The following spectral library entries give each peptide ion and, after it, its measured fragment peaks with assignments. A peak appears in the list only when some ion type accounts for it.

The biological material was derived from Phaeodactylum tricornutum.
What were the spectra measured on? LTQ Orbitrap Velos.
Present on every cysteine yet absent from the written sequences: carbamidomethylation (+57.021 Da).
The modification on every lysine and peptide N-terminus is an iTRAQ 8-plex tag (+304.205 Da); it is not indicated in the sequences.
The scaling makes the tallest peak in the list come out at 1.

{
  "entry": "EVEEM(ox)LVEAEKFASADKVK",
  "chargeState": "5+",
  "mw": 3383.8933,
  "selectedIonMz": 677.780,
  "mzs": [102.055,434.252,451.316,491.845,533.321,628.392,662.364,663.911,664.984,665.186,665.386,702.758,737.444,745.773,762.431,778.797,791.406,816.491,938.442,1051.528],
  "intensities": [0.17,0.35,0.26,0.16,0.47,0.30,0.50,0.21,0.20,0.27,0.21,0.34,0.26,1.00,0.11,0.65,0.55,0.33,0.70,0.34],
  "assignment": ["E immonium","b1","y1","y3++","b2","y6++","b3","y7++","prec-CH4SO^5","prec-CH4SO^5 iso1","prec-CH4SO^5 iso2","y11+++","y8++","y12+++","internal EAEK","y13+++","b4","y14+++","b5","b6"]
}
Confidence in the match: 99%

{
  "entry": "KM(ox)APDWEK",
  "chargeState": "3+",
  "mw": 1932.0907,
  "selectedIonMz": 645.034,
  "mzs": [369.257,442.778,451.317,478.294,489.762,580.359,584.334,623.702,741.898,742.392,766.439,881.469,891.576,978.520,1049.558,1132.595],
  "intensities": [0.15,0.07,0.19,0.22,0.07,0.06,0.20,1.00,0.05,0.06,0.24,0.06,0.04,0.27,0.05,0.07],
  "assignment": ["b1++","b2++","y1","b3++","y5++","y2","b5++","prec-CH4SO+++","b7++","b7++ iso1","y3","y4","b3-CH4SO","y5","y6","y7-CH4SO"]
}
Confidence in the match: 99%